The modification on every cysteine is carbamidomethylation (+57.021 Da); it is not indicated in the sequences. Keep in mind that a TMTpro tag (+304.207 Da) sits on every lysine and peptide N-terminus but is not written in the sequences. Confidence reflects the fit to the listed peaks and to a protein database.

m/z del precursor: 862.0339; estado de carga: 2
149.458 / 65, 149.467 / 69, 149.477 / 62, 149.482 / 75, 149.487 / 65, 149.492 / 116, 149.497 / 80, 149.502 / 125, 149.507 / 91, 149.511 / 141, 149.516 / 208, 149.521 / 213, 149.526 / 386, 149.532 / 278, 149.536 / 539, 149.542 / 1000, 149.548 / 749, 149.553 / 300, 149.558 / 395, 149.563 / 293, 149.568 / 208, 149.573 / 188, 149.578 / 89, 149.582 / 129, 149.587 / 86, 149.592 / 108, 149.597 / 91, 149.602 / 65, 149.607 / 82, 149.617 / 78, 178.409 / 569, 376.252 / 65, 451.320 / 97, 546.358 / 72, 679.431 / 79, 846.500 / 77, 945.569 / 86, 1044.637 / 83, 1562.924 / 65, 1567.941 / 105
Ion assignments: 376.252 b1+, 451.320 y1+, 546.358 b3+, 679.431 y3+, 846.500 b6+, 945.569 b7+, 1044.637 b8+
Sequence: AGIATQVVVEK
ID confidence: 0.80
Lower-ranked matches: none of these (confidence 0.20)
Precursor neutral mass: 1722.053 Da

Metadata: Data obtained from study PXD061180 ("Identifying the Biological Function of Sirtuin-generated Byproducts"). Derived from Homo sapiens. Experimental condition: strain: HCT116; material: cell lysate; extract: soluble fraction after 48-58 °C heat gradient; multiplexed treatments: water control, O-acetyl-ADP-ribose, ADP-ribose, nicotinamide, NAD, AMP (1 mM each). Digestion of the proteins employed trypsin. MS/MS on Orbitrap Fusion Lumos, fragmentation by HCD.